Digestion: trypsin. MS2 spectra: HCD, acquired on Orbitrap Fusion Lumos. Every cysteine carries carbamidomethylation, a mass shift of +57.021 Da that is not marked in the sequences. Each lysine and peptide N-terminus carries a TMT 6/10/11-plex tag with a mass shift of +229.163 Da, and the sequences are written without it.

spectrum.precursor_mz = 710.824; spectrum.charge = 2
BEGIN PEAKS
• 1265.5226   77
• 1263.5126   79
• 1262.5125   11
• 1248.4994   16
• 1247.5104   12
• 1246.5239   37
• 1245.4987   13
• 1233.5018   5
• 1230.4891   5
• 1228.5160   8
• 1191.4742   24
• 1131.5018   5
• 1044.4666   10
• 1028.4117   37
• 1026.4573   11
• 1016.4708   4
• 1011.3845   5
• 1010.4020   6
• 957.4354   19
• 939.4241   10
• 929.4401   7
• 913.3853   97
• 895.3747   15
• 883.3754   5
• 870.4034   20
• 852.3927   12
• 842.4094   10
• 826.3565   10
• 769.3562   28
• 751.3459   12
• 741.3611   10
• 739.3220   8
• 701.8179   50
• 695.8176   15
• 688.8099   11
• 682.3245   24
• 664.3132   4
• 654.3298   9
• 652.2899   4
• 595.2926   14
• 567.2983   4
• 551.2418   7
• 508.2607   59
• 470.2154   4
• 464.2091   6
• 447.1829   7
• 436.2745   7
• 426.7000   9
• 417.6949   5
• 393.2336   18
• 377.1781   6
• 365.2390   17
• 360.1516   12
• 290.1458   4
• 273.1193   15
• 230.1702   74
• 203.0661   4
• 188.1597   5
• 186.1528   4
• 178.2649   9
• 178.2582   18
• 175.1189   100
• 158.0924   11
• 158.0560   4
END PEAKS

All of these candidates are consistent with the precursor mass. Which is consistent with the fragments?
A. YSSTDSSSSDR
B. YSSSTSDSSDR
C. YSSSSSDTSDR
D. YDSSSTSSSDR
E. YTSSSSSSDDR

Which one? D, YDSSSTSSSDR. Series b and y, matched ions: 13 for A, 13 for B, 11 for C, 20 for D and 9 for E.

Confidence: firm
Peak annotations: 158.0924 is y1-NH3 | 175.1189 is y1 | 203.0661 is DS internal | 230.1702 is intact tag | 273.1193 is y2-NH3 | 290.1458 is y2 | 360.1516 is y3-NH3 | 365.2390 is a1 | 377.1781 is y3 | 393.2336 is b1 | 447.1829 is y4-NH3 | 464.2091 is y4 | 508.2607 is b2 | 551.2418 is y5 | 567.2983 is a3 | 595.2926 is b3 | 652.2899 is y6 | 654.3298 is a4 | 664.3132 is b4-H2O | 682.3245 is b4 | 701.8179 is prec-H2O 2+ | 739.3220 is y7 | 741.3611 is a5 | 751.3459 is b5-H2O | 769.3562 is b5 | 826.3565 is y8 | 842.4094 is a6 | 852.3927 is b6-H2O | 870.4034 is b6 | 895.3747 is y9-H2O | 913.3853 is y9 | 929.4401 is a7 | 939.4241 is b7-H2O | 957.4354 is b7 | 1010.4020 is y10-H2O | 1011.3845 is y10-NH3 | 1016.4708 is a8 | 1026.4573 is b8-H2O | 1028.4117 is y10 | 1044.4666 is b8 | 1131.5018 is b9 | 1228.5160 is b10-H2O | 1246.5239 is b10